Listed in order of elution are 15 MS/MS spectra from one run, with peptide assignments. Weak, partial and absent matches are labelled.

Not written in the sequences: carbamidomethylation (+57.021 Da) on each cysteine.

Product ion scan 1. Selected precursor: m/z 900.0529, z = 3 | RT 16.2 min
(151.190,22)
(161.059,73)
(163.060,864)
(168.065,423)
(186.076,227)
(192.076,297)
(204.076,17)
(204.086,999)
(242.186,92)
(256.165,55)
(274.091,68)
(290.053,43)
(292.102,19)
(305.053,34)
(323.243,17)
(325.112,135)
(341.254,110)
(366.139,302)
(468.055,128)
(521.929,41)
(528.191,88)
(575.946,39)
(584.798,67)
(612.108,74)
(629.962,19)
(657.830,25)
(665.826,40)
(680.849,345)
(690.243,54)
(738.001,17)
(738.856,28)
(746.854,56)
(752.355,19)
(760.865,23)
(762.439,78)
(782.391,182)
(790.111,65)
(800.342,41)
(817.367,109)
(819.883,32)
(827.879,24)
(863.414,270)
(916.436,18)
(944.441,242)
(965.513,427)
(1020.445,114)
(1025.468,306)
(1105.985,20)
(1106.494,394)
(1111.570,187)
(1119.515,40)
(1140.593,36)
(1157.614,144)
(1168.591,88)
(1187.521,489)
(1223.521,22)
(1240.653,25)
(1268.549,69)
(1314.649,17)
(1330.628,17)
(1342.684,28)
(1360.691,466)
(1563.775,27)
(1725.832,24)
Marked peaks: 817.367: y(7); 916.436: y(8); 242.186: b(2); 341.254: b(3); 800.342: y(7)-NH3; 323.243: b(3)-H2O; 168.065: HexNAc-2H2O; 186.076: HexNAc-H2O; 204.086: HexNAc; 366.139: HexHexNAc; 521.929: Y2^3; 528.191: Hex2HexNAc; 575.946: Y3^3; 629.962: Y4^3; 680.849: Y1^2; 782.391: Y2^2; 863.414: Y3^2; 944.441: Y4^2; 1025.468: Y5^2; 1157.614: Y0; 1360.691: Y1; 1563.775: Y2; 1725.832: Y3
Assignment: LKVPESENNK, glycosylated (about 1541 Da of glycan, composition uncertain) (very likely, 90%)
Observed mass: 2697.137 Da

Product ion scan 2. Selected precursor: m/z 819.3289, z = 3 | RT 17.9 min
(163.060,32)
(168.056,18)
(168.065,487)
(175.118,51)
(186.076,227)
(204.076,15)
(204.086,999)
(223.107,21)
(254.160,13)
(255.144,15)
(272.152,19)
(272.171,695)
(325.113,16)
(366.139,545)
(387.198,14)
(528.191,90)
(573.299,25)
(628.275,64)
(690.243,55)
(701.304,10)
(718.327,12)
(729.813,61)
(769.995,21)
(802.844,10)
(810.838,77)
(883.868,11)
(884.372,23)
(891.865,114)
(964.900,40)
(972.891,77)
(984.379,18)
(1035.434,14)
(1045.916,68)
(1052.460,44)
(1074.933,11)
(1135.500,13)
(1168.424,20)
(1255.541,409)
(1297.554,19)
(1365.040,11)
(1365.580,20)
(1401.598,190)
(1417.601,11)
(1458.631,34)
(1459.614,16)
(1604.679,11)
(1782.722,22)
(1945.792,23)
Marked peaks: 175.118: y(1); 272.171: y(2); 387.198: y(3); 573.299: y(5); 254.160: y(2)-H2O; 255.144: y(2)-NH3; 223.107: a(2); 168.065: HexNAc-2H2O; 186.076: HexNAc-H2O; 204.086: HexNAc; 366.139: HexHexNAc; 528.191: Hex2HexNAc; 628.275: Y1^2; 701.304: Y1+Fuc^2; 729.813: Y2^2; 802.844: Y2+Fuc^2; 810.838: Y3^2; 891.865: Y4^2; 972.891: Y5^2; 1052.460: Y0; 1255.541: Y1; 1401.598: Y1+Fuc; 1458.631: Y2; 1604.679: Y2+Fuc; 1782.722: Y4
Assignment: SYN(+1403.51)DSVDPR (very likely, 90%)
Explained intensity: 89%
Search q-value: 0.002
Observed mass: 2454.965 Da

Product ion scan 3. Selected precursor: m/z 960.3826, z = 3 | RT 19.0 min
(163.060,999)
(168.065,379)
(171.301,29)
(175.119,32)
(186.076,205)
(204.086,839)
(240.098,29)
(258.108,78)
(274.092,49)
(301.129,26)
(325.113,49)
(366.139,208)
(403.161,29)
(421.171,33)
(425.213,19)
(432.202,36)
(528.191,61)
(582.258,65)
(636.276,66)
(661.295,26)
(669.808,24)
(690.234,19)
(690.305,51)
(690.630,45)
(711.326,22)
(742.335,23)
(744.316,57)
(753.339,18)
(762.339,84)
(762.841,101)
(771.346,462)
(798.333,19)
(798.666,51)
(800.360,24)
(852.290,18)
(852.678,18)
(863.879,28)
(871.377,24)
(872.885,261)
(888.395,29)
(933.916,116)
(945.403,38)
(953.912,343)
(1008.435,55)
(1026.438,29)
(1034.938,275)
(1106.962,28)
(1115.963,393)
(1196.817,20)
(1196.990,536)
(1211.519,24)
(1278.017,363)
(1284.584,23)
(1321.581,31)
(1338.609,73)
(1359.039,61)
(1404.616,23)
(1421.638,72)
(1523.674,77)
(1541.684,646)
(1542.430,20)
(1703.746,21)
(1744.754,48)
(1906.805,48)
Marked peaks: 175.119: y(1); 425.213: y(3); 258.108: b(2); 421.171: b(3); 800.360: b(6); 240.098: b(2)-H2O; 403.161: b(3)-H2O; 168.065: HexNAc-2H2O; 186.076: HexNAc-H2O; 204.086: HexNAc; 366.139: HexHexNAc; 528.191: Hex2HexNAc; 582.258: Y2^3; 636.276: Y3^3; 669.808: Y0^2; 744.316: Y5^3; 771.346: Y1^2; 872.885: Y2^2; 953.912: Y3^2; 1034.938: Y4^2; 1115.963: Y5^2; 1338.609: Y0; 1541.684: Y1; 1744.754: Y2; 1906.805: Y3
Assignment: EQYIHENYSR plus an N-glycan near 1541 Da; its composition is open (very likely, 90%)
Observed mass: 2878.126 Da

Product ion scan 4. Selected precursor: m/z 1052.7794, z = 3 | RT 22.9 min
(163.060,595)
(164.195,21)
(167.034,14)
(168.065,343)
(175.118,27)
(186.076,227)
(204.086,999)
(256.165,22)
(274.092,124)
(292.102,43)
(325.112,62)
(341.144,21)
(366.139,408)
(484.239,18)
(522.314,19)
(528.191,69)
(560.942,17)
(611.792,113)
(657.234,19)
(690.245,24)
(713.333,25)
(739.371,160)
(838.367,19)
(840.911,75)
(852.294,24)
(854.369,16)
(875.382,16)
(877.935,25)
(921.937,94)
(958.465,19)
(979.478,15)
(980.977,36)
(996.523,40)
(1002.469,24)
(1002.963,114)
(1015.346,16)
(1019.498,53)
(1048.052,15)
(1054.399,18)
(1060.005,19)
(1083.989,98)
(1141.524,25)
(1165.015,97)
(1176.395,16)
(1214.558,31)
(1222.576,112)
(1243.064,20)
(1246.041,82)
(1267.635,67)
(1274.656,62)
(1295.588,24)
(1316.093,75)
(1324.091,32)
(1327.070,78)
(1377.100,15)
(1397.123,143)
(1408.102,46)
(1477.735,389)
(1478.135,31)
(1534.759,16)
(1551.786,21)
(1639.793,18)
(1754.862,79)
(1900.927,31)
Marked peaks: nothing assigned
Assignment: no peptide assigned
Observed mass: 3155.316 Da

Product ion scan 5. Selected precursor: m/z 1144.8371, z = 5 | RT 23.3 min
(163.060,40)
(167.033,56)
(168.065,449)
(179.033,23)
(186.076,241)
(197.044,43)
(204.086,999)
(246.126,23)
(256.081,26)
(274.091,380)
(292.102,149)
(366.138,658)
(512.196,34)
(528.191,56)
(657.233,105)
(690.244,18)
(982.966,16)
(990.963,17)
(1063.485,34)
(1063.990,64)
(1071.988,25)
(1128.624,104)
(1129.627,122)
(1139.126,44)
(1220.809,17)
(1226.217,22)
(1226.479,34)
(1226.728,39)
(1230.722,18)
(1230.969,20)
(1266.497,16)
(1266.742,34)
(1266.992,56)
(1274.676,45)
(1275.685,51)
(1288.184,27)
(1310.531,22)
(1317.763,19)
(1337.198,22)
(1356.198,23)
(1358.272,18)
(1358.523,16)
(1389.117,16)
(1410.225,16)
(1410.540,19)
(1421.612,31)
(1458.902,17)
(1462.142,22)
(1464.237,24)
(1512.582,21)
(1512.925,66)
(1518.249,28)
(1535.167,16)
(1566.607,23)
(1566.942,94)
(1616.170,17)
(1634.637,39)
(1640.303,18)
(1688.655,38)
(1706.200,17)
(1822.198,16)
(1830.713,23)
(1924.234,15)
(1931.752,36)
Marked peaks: nothing assigned
Assignment: no confident match
Observed mass: 5719.149 Da

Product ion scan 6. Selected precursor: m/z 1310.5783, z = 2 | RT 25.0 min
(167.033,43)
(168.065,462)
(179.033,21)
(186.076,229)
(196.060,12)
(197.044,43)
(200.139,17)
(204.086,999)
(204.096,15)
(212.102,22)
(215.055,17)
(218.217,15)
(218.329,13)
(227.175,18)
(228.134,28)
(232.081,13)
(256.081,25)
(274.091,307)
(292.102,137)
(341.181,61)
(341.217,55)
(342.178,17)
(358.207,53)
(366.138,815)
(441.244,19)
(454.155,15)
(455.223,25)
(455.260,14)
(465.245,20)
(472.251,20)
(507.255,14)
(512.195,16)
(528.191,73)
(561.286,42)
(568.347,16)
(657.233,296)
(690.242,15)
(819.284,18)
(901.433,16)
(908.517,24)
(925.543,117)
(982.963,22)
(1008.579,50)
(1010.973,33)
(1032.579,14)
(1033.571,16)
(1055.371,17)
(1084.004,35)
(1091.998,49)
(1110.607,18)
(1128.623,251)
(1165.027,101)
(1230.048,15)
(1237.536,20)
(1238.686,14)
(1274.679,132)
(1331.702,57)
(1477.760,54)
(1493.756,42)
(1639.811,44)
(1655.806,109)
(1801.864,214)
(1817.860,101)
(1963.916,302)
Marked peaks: 358.207: y(3); 472.251: y(4); 227.175: b(2); 341.217: b(3); 568.347: b(5); 341.181: y(3)-NH3; 455.223: y(4)-NH3; 168.065: HexNAc-2H2O; 186.076: HexNAc-H2O; 204.086: HexNAc; 274.091: NeuAc-H2O; 292.102: NeuAc; 366.138: HexHexNAc; 512.195: HexHexNAcFuc; 528.191: Hex2HexNAc; 657.233: HexHexNAcNeuAc; 925.543: Y0; 1128.623: Y1; 1274.679: Y1+Fuc; 1331.702: Y2; 1477.760: Y2+Fuc; 1493.756: Y3; 1655.806: Y4; 1817.860: Y5; 200.139: LN-CO internal; 212.102: NP internal; 228.134: LN internal; 342.178: NIN internal; 455.260: LNIN internal
Assignment: LLNINPN(+1694.60)K (very likely, 90%)
Explained intensity: 77%
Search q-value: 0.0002
Observed mass: 2619.142 Da

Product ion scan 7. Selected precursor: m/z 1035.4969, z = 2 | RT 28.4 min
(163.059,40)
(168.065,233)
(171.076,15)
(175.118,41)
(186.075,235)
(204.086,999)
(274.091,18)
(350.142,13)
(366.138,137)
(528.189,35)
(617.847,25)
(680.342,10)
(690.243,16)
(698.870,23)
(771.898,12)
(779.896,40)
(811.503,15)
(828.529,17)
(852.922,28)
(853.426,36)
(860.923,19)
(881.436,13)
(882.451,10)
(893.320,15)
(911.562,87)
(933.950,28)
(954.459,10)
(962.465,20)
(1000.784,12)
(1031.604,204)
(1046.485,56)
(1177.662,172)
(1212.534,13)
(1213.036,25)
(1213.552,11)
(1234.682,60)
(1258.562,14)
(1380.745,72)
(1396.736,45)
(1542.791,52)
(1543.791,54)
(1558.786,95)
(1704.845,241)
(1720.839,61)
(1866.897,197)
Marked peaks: nothing assigned
Assignment: unassigned
Observed mass: 2068.979 Da

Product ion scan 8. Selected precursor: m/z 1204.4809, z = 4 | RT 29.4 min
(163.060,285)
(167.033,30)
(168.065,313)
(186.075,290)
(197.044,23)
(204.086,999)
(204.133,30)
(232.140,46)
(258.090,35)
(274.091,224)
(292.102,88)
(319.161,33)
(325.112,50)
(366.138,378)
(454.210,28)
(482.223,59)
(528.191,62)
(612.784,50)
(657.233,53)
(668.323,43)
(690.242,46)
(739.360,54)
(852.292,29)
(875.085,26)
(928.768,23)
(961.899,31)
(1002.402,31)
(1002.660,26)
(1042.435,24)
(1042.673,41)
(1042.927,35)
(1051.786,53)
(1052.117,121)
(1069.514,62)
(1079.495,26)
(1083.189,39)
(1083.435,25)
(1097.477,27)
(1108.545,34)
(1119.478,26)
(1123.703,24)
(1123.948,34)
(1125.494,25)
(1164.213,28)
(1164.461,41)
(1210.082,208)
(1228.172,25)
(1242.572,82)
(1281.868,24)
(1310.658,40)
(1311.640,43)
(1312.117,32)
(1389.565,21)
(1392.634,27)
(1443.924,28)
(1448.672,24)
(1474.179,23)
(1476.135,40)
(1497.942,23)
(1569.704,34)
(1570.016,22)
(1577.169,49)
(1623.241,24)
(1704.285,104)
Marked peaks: nothing assigned
Assignment: no confident match
Observed mass: 4813.894 Da

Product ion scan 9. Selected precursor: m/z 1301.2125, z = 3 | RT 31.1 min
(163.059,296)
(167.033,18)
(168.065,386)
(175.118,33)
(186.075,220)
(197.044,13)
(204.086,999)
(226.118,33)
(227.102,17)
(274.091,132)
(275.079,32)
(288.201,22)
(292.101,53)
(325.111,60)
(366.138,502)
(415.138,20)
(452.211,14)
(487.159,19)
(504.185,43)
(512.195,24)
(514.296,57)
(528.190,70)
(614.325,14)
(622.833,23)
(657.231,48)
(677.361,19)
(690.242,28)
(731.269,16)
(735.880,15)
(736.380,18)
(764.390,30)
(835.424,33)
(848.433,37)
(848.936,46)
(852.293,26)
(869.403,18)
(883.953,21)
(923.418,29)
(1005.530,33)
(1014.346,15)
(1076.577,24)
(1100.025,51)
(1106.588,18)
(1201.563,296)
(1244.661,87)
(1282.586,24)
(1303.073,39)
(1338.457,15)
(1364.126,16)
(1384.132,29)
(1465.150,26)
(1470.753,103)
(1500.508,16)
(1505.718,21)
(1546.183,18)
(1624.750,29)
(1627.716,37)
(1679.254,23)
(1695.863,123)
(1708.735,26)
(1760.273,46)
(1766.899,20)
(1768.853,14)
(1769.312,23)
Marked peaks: 175.118: y(1); 288.201: y(2); 514.296: y(4); 677.361: y(5); 764.390: y(6); 835.424: y(7); 1005.530: y(9); 1076.577: y(10); 1244.661: y(12); 622.833: y(12)^2; 1470.753: y(14); 735.880: y(14)^2; 1695.863: y(16); 848.433: y(16)^2; 1766.899: y(17); 883.953: y(17)^2; 275.079: b(2); 504.185: b(5); 614.325: y(12)-NH3^2; 415.138: b(4)-H2O; 487.159: b(5)-NH3; 168.065: HexNAc-2H2O; 186.075: HexNAc-H2O; 204.086: HexNAc; 366.138: HexHexNAc; 528.190: Hex2HexNAc; 1100.025: Y0^2; 1201.563: Y1^2; 1384.132: Y3^2; 1465.150: Y4^2; 1546.183: Y5^2; 226.118: PQ internal; 227.102: PE internal; 452.211: PQPE internal; 736.380: y(14)^2 13C; 848.936: y(16)^2 13C
Assignment: NCSAAPQPEPAAGLASYPELR carrying about 1703 Da of N-glycan of unsettled composition (very likely, 90%)
Observed mass: 3900.616 Da

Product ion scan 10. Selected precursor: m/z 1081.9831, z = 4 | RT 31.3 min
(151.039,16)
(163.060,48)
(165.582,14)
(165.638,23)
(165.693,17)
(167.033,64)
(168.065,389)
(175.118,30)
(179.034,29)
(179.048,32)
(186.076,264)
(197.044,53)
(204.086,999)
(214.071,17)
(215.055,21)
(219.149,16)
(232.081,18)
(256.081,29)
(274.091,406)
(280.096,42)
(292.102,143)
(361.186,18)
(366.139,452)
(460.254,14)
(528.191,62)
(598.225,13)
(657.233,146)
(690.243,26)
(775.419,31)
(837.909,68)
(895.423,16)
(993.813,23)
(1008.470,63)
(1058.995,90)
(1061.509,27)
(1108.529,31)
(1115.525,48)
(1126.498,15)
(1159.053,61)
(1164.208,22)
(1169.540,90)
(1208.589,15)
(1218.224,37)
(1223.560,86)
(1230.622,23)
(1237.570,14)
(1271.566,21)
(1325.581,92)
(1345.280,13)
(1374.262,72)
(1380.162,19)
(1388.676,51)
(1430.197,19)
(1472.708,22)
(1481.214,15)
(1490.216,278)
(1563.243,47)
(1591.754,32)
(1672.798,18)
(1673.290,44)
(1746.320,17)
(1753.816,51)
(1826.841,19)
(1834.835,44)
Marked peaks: 175.118: y(1); 837.909: y(14)^2; 895.423: y(15)^2; 1008.470: y(17)^2; 1058.995: y(18)^2; 1108.529: y(19)^2; 1159.053: y(20)^2; 1208.589: y(21)^2; 361.186: b(3); 460.254: b(4); 219.149: a(2); 168.065: HexNAc-2H2O; 186.076: HexNAc-H2O; 204.086: HexNAc; 274.091: NeuAc-H2O; 292.102: NeuAc; 366.139: HexHexNAc; 528.191: Hex2HexNAc; 657.233: HexHexNAcNeuAc; 993.813: Y1^3; 1061.509: Y2^3; 1115.525: Y3^3; 1169.540: Y4^3; 1223.560: Y5^3; 1388.676: Y0^2; 1490.216: Y1^2; 1591.754: Y2^2; 1753.816: Y4^2; 1834.835: Y5^2
Assignment: FVNVTVTPEDQCRPNNVCTGVLTR carrying about 1549 Da of N-glycan of unsettled composition (very likely, 90%)
Observed mass: 4323.903 Da

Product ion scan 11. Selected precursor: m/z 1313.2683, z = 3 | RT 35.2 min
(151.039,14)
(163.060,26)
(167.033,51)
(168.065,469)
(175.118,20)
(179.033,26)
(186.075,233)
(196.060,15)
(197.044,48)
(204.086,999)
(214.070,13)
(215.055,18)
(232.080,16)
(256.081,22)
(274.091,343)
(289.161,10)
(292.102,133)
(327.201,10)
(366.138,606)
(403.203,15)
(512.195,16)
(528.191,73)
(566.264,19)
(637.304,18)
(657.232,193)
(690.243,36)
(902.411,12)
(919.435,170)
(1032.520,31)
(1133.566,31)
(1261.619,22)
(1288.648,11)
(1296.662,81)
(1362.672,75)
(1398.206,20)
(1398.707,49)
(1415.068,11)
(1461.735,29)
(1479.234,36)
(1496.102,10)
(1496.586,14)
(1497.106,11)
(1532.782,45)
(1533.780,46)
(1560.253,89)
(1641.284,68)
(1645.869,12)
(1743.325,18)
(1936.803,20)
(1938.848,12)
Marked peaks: 175.118: y(1); 289.161: y(2); 403.203: y(3); 566.264: y(4); 637.304: y(5); 919.435: y(8); 1032.520: y(9); 1133.566: y(10); 1261.619: y(11); 1362.672: y(12); 1461.735: y(13); 1532.782: y(14); 1645.869: y(15); 327.201: b(3); 902.411: y(8)-NH3; 168.065: HexNAc-2H2O; 186.075: HexNAc-H2O; 204.086: HexNAc; 274.091: NeuAc-H2O; 292.102: NeuAc; 366.138: HexHexNAc; 528.191: Hex2HexNAc; 657.232: HexHexNAcNeuAc; 1296.662: Y1^2; 1398.206: Y2^2; 1479.234: Y3^2; 1560.253: Y4^2; 1641.284: Y5^2; 1398.707: Y2^2 13C; 1533.780: y(14) 13C
Assignment: VNLTTNTIAVTQTLPNAAYNNR carrying about 1549 Da of N-glycan of unsettled composition (very likely, 90%)
Observed mass: 3936.783 Da

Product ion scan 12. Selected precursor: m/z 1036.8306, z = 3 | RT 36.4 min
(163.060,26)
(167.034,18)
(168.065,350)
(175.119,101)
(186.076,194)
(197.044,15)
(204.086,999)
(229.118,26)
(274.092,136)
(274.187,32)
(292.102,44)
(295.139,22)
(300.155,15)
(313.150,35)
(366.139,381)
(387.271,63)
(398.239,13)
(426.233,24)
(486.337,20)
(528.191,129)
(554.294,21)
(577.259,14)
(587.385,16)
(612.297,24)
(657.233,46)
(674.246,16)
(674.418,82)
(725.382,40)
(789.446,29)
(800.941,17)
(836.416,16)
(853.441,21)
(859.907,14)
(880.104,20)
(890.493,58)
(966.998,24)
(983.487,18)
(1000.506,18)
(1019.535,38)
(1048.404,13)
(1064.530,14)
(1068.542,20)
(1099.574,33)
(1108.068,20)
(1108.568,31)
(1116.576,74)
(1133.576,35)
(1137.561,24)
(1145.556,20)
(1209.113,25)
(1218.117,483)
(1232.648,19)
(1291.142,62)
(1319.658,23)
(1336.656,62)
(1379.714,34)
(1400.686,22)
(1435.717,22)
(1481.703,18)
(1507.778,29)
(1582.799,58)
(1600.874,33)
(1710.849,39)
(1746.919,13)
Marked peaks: 175.119: y(1); 274.187: y(2); 387.271: y(3); 486.337: y(4); 587.385: y(5); 674.418: y(6); 789.446: y(7); 890.493: y(8); 1019.535: y(9); 1133.576: y(10); 1232.648: y(11); 1379.714: y(12); 1507.778: y(13); 966.998: y(17)^2; 229.118: b(2); 300.155: b(3); 612.297: b(6); 725.382: b(7); 853.441: b(8); 1000.506: b(9); 1099.574: b(10); 836.416: b(8)-NH3; 983.487: b(9)-NH3; 168.065: HexNAc-2H2O; 186.076: HexNAc-H2O; 204.086: HexNAc; 366.139: HexHexNAc; 528.191: Hex2HexNAc; 880.104: Y2^3; 1116.576: Y0^2; 1218.117: Y1^2; 1291.142: Y1+Fuc^2; 1319.658: Y2^2; 1400.686: Y3^2; 1481.703: Y4^2; 295.139: PTN-H2O internal; 313.150: PTN internal; 426.233: PTNL internal; 554.294: PTNLQ internal
Assignment: LDAPTNLQFVNETDSTVLVR with an N-glycan of about 876 Da, composition not settled (very likely, 90%)
Observed mass: 3107.470 Da

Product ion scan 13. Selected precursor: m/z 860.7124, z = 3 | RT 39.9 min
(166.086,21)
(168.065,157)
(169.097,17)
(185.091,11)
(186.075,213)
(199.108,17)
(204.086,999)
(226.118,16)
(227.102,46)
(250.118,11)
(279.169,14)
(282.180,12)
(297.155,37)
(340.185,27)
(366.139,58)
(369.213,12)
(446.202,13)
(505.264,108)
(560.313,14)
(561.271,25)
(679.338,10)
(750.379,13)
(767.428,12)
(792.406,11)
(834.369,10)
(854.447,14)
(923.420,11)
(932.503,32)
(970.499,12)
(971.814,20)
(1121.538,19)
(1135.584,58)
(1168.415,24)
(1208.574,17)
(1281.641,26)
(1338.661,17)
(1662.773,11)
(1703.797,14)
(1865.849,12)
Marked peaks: 166.086: y(1); 279.169: y(2); 505.264: y(4); 767.428: b(7); 297.155: b(3)-H2O; 168.065: HexNAc-2H2O; 186.075: HexNAc-H2O; 204.086: HexNAc; 366.139: HexHexNAc; 932.503: Y0; 1135.584: Y1; 1281.641: Y1+Fuc; 1338.661: Y2; 1662.773: Y4; 199.108: PE-CO internal; 227.102: PE internal; 340.185: LPE internal
Assignment: N(+1647.61)VTLPEIF (very likely, 90%)
Explained intensity: 85%
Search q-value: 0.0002
Observed mass: 2579.115 Da

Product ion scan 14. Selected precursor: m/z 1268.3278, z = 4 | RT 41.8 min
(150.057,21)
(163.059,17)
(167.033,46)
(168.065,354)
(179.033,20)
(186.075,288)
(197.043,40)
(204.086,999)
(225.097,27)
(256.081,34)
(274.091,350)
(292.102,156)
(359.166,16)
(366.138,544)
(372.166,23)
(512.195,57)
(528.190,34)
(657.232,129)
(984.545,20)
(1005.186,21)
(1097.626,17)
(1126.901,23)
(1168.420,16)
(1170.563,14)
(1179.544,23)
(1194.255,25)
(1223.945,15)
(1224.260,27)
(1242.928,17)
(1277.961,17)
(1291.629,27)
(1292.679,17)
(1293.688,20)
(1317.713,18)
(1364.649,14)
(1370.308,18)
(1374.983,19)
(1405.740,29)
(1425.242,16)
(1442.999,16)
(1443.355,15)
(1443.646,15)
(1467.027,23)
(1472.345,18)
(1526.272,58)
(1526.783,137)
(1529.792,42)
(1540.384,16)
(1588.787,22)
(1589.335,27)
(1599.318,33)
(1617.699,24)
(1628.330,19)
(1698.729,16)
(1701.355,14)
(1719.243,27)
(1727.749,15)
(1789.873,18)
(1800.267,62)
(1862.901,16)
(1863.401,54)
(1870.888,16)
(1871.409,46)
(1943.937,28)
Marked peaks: 1588.787: y(15); 359.166: b(3); 984.545: b(9); 1097.626: b(10); 1317.713: b(12); 1529.792: b(14); 168.065: HexNAc-2H2O; 186.075: HexNAc-H2O; 204.086: HexNAc; 274.091: NeuAc-H2O; 292.102: NeuAc; 366.138: HexHexNAc; 512.195: HexHexNAcFuc; 528.190: Hex2HexNAc; 657.232: HexHexNAcNeuAc; 1526.272: Y1^2; 1599.318: Y1+Fuc^2; 1789.873: Y4^2; 1870.888: Y5^2; 1526.783: Y1^2 13C
Assignment: RSDSVILNVLYGPDAPTISPLN(+2221.79)TSYR (very likely, 90%)
Explained intensity: 76%
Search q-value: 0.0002
Observed mass: 5069.282 Da

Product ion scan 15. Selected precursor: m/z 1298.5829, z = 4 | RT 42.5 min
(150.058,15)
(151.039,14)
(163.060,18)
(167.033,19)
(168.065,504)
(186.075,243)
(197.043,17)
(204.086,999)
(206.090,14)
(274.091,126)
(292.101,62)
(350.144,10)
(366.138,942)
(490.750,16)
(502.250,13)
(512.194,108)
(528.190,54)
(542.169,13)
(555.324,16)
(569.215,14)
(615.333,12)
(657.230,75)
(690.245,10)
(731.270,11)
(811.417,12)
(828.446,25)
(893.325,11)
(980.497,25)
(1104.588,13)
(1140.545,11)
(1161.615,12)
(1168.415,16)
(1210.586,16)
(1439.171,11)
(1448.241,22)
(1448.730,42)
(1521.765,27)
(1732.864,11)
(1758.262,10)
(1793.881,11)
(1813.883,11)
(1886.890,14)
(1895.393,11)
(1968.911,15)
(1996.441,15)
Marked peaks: nothing assigned
Assignment: none found
Observed mass: 5190.302 Da

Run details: Proteins were proteolysed with trypsin. The peptide ions were fragmented by HCD.